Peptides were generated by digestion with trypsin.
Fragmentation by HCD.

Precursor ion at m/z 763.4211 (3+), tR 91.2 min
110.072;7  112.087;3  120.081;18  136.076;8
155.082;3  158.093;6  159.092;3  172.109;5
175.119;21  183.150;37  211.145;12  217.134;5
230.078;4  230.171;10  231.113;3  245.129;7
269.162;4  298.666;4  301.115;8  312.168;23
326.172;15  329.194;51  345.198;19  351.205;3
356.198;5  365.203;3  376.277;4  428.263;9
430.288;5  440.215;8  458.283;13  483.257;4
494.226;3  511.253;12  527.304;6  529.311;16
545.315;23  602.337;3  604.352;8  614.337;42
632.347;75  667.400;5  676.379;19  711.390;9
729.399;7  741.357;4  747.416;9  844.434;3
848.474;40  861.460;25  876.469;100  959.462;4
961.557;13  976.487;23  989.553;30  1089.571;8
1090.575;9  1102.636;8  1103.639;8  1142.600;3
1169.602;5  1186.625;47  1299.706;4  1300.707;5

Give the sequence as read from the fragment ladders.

Converting the precursor at m/z 763.4211 (3+) to neutral mass gives 2287.241 Da.

Stepping through the y ions from the C-terminus, beginning from water plus a proton (19.018):
y1 175.119: +156.101 = R
y3 329.194: +154.075 = perhaps G + P (order unknown)
y4 428.263: +99.069 = V
y5 529.311: +101.048 = T
y6 676.379: +147.068 = F
y7 747.416: +71.037 = A
y8 861.460: +114.044 = N
y9 976.487: +115.027 = D
y10 1089.571: +113.084 = L/I
y11 1186.625: +97.054 = P
y12 1299.706: +113.081 = L/I
Last y ion to MH+: 988.54 = a gap that this step does not resolve

The b ions, taken from the N-terminus, build up from a proton (1.007):
b1 345.198: +344.191 = D with the terminal +229.16
b2 458.283: +113.085 = L/I
b3 545.315: +87.032 = S
b4 632.347: +87.032 = S
b5 729.399: +97.052 = P
b6 876.469: +147.070 = F
b7 989.553: +113.084 = L/I
b8 1102.636: +113.083 = L/I

So far the sequence reads [TMT6plex]-DLSSPFLLPLDNAFTV[gap 154.075]R, with masses in place of the unread parts. L stands for leucine or isoleucine, which have the same mass.

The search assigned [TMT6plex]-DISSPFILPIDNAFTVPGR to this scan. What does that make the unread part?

Gap 154.075 -> PG (154.074)
Total: 2287.242 Da calculated, 2287.241 Da from the precursor.

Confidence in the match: 99%
Fragment assignments: {"175.119": "y1 +R", "329.194": "y3 +PG", "428.263": "y4 +V", "529.311": "y5 +T", "676.379": "y6 +F", "747.416": "y7 +A", "861.460": "y8 +N", "976.487": "y9 +D", "1089.571": "y10 +I", "1186.625": "y11 +P", "1299.706": "y12 +L", "345.198": "b1 +[TMT6plex]-D", "458.283": "b2 +I", "545.315": "b3 +S", "632.347": "b4 +S", "729.399": "b5 +P", "876.469": "b6 +F", "989.553": "b7 +I", "1102.636": "b8 +L", "158.093": "y1-NH3", "312.168": "y3-NH3", "365.203": "y7-H2O++", "844.434": "y8-NH3", "959.462": "y9-NH3", "1169.602": "y11-NH3", "527.304": "b3-H2O", "614.337": "b4-H2O", "711.390": "b5-H2O", "430.288": "a2", "604.352": "a4", "848.474": "a6", "961.557": "a7", "155.082": "int. PG", "183.150": "int. LP-CO", "211.145": "int. LP", "217.134": "int. PF-CO", "230.078": "int. DN", "245.129": "int. PF", "301.115": "int. DNA", "326.172": "int. PID", "440.215": "int. PIDN", "511.253": "int. PIDNA", "112.087": "imm. R-NH3", "120.081": "imm. F", "230.171": "whole tag", "1090.575": "y10 isotope", "1103.639": "b8 isotope", "1300.707": "y12 isotope"}